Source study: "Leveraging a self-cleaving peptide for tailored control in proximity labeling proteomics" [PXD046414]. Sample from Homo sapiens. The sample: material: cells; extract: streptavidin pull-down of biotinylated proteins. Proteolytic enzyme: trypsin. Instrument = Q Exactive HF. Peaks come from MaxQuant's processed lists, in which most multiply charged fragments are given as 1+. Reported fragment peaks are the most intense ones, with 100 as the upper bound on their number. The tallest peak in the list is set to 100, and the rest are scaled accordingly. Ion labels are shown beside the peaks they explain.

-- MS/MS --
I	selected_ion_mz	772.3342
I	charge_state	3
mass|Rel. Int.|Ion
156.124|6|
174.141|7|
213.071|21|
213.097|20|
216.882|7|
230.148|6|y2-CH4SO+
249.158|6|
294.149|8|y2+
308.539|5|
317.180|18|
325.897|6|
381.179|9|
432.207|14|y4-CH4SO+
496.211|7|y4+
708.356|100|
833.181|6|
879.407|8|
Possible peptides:
  EDYPDPQDSKDSSLLESDM[Oxidation]K (prob. 60%)
Measured neutral mass: 2313.981 Da